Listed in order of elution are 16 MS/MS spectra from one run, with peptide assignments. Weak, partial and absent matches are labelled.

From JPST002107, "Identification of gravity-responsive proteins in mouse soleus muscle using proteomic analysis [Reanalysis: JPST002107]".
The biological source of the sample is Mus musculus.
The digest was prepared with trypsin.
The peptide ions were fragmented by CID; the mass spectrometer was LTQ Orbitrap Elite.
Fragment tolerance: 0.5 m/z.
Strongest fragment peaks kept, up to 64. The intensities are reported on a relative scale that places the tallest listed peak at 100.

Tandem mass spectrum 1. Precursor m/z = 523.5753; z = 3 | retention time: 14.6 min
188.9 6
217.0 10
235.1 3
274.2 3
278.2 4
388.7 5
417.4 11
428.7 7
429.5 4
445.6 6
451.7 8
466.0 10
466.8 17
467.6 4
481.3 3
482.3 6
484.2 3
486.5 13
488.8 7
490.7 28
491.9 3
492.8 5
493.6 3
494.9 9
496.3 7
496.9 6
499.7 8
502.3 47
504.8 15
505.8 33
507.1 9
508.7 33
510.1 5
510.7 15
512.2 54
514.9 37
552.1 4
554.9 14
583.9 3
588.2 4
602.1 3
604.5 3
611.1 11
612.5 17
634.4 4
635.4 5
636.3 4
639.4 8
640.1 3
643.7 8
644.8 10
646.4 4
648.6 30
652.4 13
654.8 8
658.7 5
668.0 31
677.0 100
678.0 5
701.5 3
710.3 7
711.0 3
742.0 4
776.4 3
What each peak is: 776.4 = y6; 417.4 = y7 2+ +G; 554.9 = y9 2+ +M[Oxidation]K; 612.5 = y10 2+ +D; 677.0 = y11 2+ +E; 494.9 = y12 3+ +E; 217.0 = b2 +SE; 668.0 = y11-H2O 2+
Match: SEEDM[Oxidation]KGSEDLK[Carbamidomethyl]K, weak or SEEDM[Oxidation]K[Carbamidomethyl]GSEDLKK, very weak
The doubt is over which residue is modified.

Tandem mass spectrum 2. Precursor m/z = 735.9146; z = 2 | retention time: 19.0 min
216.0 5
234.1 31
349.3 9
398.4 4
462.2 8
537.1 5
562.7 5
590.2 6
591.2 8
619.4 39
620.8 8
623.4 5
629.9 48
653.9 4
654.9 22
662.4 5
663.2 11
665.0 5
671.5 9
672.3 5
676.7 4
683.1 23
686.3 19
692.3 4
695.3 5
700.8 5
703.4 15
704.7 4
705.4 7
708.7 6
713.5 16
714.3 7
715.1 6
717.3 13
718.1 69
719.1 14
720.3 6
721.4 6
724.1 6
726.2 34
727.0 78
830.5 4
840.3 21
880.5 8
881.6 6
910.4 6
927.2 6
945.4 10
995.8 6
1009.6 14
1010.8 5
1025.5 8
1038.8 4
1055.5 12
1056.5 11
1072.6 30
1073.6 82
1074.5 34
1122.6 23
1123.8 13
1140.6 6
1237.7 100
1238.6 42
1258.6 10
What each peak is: 234.1 = y2 +SK; 349.3 = y3 +N[Deamidated]; 462.2 = y4 +L; 591.2 = y5 +E; 1073.6 = y9; 1258.6 = y11 +GK; 629.9 = y11 2+; 686.3 = y12 2+ +L; 398.4 = b4; 623.4 = b6 +PK; 880.5 = b8 +QE; 1009.6 = b9 +E; 1122.6 = b10 +L; 1237.7 = b11 +N[Deamidated]; 619.4 = b11 2+; 703.4 = y6-NH3; 1055.5 = y9-H2O; 620.8 = y11-H2O 2+; 727.0 = p-H2O 2+; 881.6 = b8 iso1; 1074.5 = y9 iso1; 1123.8 = b10 iso1; 1238.6 = b11 iso1
Match: VLGKPKQEELN[Deamidated]SK, very strong
Stretches of unproven order: G3-K4, P5-K6, Q7-E8, S12-K13

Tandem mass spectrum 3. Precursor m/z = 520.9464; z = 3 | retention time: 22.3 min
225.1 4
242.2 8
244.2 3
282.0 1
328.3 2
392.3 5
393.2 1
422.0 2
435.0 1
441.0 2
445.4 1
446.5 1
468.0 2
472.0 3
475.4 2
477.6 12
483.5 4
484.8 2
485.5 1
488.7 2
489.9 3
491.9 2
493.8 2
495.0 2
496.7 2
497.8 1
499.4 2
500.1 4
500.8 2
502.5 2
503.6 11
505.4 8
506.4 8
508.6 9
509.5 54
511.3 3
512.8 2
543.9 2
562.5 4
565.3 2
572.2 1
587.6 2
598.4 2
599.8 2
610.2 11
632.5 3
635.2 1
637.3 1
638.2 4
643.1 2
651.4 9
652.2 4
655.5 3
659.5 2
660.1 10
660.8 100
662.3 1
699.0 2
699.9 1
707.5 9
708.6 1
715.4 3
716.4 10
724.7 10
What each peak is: no assignments
Match: unknown

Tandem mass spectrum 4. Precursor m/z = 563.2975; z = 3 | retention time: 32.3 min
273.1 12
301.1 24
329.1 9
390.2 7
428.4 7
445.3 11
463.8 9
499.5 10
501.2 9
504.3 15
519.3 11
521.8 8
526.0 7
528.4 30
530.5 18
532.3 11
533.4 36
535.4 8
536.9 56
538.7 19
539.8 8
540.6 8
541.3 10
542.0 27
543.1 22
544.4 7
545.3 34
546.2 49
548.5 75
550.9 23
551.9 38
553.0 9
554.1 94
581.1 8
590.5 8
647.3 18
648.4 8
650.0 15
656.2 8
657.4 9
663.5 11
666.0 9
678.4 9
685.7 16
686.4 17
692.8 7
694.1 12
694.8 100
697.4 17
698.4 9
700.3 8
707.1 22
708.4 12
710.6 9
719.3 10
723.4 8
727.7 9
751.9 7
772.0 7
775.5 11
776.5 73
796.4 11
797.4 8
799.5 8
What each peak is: 390.2 = y4; 519.3 = y5 +E; 590.5 = y6 +A; 775.5 = y7 +K[Carbamidomethyl]; 445.3 = y8 2+ +N; 530.5 = y10 2+ +GL; 581.1 = y11 2+ +T; 666.0 = y13 2+ +GL; 694.8 = y14 2+ +G; 301.1 = b2 +HY; 528.4 = b5 +GGL; 686.4 = b7 +TG; 799.5 = b8 +L; 650.0 = b12 2+; 700.3 = b13 2+ +T; 273.1 = a2
Match: HYGGLTGLNK[Carbamidomethyl]AETAAK, weak or HYGGLTGLNKAE[Carbamidomethyl]TAAK, very weak
The doubt is over which residue is modified.

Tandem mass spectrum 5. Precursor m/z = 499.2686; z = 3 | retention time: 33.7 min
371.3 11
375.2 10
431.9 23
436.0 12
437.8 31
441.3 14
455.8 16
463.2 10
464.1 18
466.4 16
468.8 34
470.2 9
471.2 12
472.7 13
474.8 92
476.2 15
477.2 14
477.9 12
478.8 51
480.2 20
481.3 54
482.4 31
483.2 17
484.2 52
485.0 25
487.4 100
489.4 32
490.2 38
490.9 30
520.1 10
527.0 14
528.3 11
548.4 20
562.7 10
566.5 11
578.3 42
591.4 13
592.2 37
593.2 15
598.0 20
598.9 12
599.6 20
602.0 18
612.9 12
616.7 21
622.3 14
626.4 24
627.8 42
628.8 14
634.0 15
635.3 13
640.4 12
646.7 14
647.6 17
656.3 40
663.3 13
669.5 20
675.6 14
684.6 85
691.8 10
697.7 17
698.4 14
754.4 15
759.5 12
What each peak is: 441.3 = y3 +FFK; 626.4 = y5 +NA; 754.4 = y7 +GA; 592.2 = y10 2+ +K[Carbamidomethyl]DE; 627.8 = y11 2+ +A; 684.6 = y12 2+ +I; 436.0 = b8 2+; 528.3 = b10 2+ +NA; 602.0 = b11 2+ +F
Match: KIAK[Carbamidomethyl]DEGANAFFK, weak or KIAKDE[Carbamidomethyl]GANAFFK, very weak or KIAKD[Carbamidomethyl]EGANAFFK, very weak
The doubt is over which residue is modified.

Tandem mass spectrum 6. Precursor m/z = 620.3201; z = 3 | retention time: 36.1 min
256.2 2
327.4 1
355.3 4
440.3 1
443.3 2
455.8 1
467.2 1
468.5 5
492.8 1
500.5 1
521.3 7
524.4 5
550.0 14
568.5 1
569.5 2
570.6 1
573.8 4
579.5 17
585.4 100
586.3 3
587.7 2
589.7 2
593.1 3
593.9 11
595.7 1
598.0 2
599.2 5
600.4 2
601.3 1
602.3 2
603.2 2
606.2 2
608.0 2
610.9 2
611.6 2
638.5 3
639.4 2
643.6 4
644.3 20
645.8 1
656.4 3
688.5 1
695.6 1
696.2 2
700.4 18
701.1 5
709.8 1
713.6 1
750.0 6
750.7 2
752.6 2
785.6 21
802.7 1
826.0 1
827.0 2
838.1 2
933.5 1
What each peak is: 573.8 = y11 2+; 602.3 = y12 2+ +G; 355.3 = b4; 468.5 = b5 +L; 569.5 = b6 +T; 656.4 = b7 +S; 443.3 = b10 2+ +GGD; 700.4 = y6-H2O; 638.5 = b7-H2O
Match: AIAVLTSGGDAQGM[Carbamidomethyl]NAAVR, very weak or AIAVLTSGGD[Carbamidomethyl]AQGMNAAVR, very weak
The doubt is over which residue is modified.

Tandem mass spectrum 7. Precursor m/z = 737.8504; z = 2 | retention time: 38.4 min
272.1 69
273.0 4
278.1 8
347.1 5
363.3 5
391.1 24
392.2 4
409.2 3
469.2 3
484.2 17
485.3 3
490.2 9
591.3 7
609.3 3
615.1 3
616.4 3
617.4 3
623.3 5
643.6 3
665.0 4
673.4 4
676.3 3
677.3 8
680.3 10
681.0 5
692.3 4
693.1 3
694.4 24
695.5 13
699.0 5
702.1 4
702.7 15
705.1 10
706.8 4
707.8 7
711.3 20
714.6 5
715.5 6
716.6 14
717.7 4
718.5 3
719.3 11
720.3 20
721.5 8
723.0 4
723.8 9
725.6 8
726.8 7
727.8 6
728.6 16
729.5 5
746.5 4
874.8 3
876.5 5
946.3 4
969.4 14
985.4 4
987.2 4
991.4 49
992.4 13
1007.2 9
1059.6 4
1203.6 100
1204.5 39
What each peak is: no assignments
Match: no confident match

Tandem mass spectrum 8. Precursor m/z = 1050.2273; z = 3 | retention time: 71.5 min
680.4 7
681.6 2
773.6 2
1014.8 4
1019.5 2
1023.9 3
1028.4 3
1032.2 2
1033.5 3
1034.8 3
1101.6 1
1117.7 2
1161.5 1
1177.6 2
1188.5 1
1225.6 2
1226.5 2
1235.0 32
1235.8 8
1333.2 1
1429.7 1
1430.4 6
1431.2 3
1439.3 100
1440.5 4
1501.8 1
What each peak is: 680.4 = y6; 1033.5 = y9 +HTD; 773.6 = b7; 1101.6 = b10 +QSI; 1501.8 = b14; 1235.0 = b23 2+
Match: STTLRVDQSILTGESVSVIKHTDPVPDPR as its M+1 isotope, very weak or STTLRVDQ[Deamidated]SILTGESVSVIKHTDPVPDPR, very weak

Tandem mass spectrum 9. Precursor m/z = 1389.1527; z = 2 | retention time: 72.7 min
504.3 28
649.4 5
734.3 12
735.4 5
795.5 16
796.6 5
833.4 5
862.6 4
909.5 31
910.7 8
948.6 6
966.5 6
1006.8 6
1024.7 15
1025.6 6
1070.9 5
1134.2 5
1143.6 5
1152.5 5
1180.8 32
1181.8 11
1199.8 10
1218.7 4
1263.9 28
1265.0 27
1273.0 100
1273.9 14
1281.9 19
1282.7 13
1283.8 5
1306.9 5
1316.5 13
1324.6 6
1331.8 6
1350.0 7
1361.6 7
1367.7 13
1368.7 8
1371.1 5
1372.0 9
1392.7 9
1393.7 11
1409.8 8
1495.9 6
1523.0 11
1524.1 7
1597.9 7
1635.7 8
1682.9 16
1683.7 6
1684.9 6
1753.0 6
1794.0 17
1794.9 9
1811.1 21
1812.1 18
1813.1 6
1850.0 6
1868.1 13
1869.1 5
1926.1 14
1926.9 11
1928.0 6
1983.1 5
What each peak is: 504.3 = y4; 795.5 = y7 +PGH; 1152.5 = y20 2+; 1180.8 = y21 2+ +G; 1273.0 = y23 2+ +PS; 966.5 = b9; 1367.7 = b12 +QC[Carbamidomethyl]I; 1495.9 = b13 +Q; 1753.0 = b16 +TGV; 1868.1 = b17 +D; 1983.1 = b18 +N[Deamidated]; 1392.7 = y13-H2O; 1393.7 = y13-NH3; 1794.0 = y16-H2O; 1143.6 = y20-H2O 2+; 833.4 = b8-H2O; 948.6 = b9-H2O; 1635.7 = b15-H2O; 1850.0 = b17-H2O; 796.6 = y7 iso1; 1368.7 = b12 iso1; 1794.9 = y16-H2O iso1; 1869.1 = b17 iso1
Match: MTPSGYTLDQC[Carbamidomethyl]IQTGVDN[Deamidated]PGHPFIK, moderate or MTPSGYTLDQ[Deamidated]C[Carbamidomethyl]IQTGVDNPGHPFIK, very weak
The doubt is over which residue is modified.

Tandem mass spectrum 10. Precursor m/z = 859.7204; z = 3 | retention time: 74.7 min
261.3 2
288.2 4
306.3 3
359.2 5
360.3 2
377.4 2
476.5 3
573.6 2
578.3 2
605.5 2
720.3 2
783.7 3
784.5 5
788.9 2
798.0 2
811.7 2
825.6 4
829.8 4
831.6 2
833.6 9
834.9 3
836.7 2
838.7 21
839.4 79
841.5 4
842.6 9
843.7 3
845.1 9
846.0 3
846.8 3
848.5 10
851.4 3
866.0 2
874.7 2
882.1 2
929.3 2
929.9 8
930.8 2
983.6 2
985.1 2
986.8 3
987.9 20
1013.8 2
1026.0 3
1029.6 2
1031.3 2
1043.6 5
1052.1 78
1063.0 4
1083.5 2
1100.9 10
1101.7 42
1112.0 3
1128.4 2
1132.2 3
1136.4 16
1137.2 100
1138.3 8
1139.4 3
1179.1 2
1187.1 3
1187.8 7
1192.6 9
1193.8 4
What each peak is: 578.3 = y5; 929.9 = y14 2+; 1100.9 = y17 2+ +VED; 1136.4 = y18 2+ +A; 1187.1 = y19 2+ +T; 306.3 = b2 +[Carbamidomethyl]-FT; 848.5 = b7; 851.4 = y7-H2O; 288.2 = b2-H2O; 359.2 = b3-H2O; 360.3 = b3-H2O iso1
Match: [Carbamidomethyl]-FTAVEDQYYC[Carbamidomethyl]VDC[Carbamidomethyl]YKNFVAK, weak

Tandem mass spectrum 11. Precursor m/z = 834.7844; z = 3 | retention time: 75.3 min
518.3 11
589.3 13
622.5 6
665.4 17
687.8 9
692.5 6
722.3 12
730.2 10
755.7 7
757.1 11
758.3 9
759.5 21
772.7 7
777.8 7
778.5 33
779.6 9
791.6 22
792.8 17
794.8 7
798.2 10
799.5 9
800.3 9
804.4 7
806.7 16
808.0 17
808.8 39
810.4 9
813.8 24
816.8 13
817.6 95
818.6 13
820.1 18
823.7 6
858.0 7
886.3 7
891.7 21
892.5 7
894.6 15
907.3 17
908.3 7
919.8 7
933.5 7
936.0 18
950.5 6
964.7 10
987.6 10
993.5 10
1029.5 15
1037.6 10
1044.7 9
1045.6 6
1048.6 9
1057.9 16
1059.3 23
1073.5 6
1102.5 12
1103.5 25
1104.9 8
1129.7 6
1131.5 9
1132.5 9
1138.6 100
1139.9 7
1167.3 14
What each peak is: no assignments
Match: no reliable match

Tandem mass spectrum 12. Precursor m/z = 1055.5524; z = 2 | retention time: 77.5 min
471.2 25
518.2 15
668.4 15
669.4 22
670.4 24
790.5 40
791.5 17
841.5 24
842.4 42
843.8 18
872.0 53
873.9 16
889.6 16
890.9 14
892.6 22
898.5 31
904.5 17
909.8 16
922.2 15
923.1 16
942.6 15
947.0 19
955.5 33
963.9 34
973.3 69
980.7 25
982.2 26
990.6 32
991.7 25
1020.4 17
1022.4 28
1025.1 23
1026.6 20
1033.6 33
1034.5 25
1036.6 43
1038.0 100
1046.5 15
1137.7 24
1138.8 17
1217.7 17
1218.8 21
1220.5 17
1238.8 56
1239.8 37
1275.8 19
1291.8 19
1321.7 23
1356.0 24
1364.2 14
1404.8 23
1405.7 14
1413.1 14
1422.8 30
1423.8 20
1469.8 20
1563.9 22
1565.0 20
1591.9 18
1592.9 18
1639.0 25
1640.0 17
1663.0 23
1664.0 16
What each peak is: no assignments
Match: unassigned

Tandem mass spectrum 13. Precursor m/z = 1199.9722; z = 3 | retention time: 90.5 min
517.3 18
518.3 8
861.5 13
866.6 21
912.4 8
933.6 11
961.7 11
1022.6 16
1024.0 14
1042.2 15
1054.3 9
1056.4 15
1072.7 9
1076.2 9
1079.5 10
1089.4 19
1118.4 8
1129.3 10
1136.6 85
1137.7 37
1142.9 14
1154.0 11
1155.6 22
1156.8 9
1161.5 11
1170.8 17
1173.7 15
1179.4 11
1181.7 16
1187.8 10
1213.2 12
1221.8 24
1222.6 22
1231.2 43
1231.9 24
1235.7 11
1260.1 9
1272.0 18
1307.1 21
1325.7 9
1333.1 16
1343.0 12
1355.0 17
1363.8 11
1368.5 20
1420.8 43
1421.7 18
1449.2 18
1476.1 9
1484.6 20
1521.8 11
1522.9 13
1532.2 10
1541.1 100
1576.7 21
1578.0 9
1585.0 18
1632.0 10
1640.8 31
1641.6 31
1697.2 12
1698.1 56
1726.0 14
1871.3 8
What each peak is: 517.3 = y5; 861.5 = y8 +C[Carbamidomethyl]AI; 1079.5 = y10 +M[Oxidation]A; 1136.6 = y11 +G; 1235.7 = y12 +V; 1363.8 = y13 +Q; 1420.8 = y14 +G; 1576.7 = y16 +GV; 1221.8 = y24 2+; 1307.1 = y26 2+ +AV; 1521.8 = y30 2+; 1155.6 = b12; 912.4 = b18 2+; 961.7 = b19 2+ +V; 1089.4 = b22 2+ +VGV; 1181.7 = b24 2+ +GQ; 1231.2 = b25 2+ +V; 1260.1 = b26 2+ +G; 1449.2 = b29 2+ +M[Oxidation]AC[Carbamidomethyl]; 1484.6 = b30 2+ +A; 1541.1 = b31 2+ +I; 1640.8 = b33 2+ +SI; 1726.0 = b35 2+ +LG; 1632.0 = b33-H2O 2+; 1333.1 = b27 2+ or y27-H2O 2+; 1137.7 = y11 iso1; 1421.7 = y14 iso1
Match: LIASVADDEAAVPNNKITVVGVGQVGM[Oxidation]AC[Carbamidomethyl]AISILGK as its M+1 isotope, moderate or LIASVADDEAAVPNN[Deamidated]KITVVGVGQVGM[Oxidation]AC[Carbamidomethyl]AISILGK, very weak

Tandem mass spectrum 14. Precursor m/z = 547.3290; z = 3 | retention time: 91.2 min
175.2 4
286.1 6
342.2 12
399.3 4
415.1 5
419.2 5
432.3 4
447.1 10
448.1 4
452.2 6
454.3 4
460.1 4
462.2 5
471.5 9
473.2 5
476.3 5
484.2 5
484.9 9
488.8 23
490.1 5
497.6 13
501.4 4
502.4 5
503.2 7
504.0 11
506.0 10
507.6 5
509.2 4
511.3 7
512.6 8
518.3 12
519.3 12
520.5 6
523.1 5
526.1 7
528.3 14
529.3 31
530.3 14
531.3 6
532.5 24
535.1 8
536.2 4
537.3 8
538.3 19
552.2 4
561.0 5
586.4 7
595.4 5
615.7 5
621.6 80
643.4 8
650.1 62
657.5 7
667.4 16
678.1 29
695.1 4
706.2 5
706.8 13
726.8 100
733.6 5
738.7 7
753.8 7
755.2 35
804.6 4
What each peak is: 175.2 = y1 +R; 529.3 = y4 +ILK; 586.4 = y5 +G; 804.6 = y7 +AF; 621.6 = y11 2+; 678.1 = y12 2+ +I; 726.8 = y13 2+ +P; 484.9 = y13 3+; 286.1 = b2 +[Carbamidomethyl]-MP; 595.4 = b5 +IPV; 528.3 = b9 2+; 530.3 = y4 iso1
Match: [Carbamidomethyl]-MPIPVIQAFGILKR, weak or M[Carbamidomethyl]PIPVIQAFGILKR, very weak
The doubt is over which residue is modified.

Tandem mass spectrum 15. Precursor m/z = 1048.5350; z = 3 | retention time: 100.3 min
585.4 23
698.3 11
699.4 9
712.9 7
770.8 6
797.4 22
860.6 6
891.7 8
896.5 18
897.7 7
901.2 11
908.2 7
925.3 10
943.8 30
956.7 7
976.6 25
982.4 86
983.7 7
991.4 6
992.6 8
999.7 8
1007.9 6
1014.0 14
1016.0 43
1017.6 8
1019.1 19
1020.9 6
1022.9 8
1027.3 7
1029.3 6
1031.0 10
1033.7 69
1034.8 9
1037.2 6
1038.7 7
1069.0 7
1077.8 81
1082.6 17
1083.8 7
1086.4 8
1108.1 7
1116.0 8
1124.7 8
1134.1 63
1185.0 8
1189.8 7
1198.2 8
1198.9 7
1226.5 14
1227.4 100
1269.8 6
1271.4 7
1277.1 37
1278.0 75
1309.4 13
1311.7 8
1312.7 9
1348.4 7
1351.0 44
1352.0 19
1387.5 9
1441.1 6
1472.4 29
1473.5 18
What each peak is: 585.4 = y5; 698.3 = y6 +L; 797.4 = y7 +V; 896.5 = y8 +V; 1082.6 = y9 +W; 1311.7 = y12 +GAT; 956.7 = y17 2+; 1033.7 = y19 2+ +PG; 1134.1 = y21 2+ +IS; 1198.2 = y22 2+ +E; 1226.5 = y23 2+ +G; 1277.1 = y24 2+ +T; 1351.0 = y25 2+ +F; 943.8 = y27 3+ +GA; 1472.4 = y28 2+ +N[Deamidated]; 991.4 = b10; 1083.8 = y9 iso1
Match: VTN[Deamidated]GAFTGEISPGMIKDLGATWVVLGHSER, strong
Stretches of unproven order: V1-T2, G4-A5, P12-G13, M14-L18, G19-T21, G26-R30

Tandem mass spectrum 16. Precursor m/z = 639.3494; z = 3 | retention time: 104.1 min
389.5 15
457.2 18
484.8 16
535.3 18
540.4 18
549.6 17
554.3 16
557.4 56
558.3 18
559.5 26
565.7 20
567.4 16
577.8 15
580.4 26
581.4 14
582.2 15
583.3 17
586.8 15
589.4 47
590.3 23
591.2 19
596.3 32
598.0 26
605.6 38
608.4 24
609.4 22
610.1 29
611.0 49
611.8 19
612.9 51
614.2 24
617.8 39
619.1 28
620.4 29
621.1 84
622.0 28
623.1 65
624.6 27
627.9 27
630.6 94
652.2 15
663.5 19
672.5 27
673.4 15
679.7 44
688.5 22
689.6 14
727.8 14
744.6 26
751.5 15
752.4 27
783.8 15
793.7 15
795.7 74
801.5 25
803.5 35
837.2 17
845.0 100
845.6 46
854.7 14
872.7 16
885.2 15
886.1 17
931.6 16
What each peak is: 559.5 = y5; 672.5 = y6 +L; 803.5 = y7 +M; 931.6 = y8 +Q; 795.7 = y13 2+; 845.0 = y14 2+ +V; 854.7 = b7; 557.4 = b9 2+ +MQ; 623.1 = b10 2+ +M; 679.7 = b11 2+ +L; 793.7 = b13 2+ +VE; 608.4 = b5-H2O; 673.4 = y6 iso1
Match: NLVNK[Carbamidomethyl]EVMQMLVELAK, weak or NLVNKE[Carbamidomethyl]VMQMLVELAK, very weak or NLVNKEVM[Carbamidomethyl]QMLVELAK, very weak
The doubt is over which residue is modified.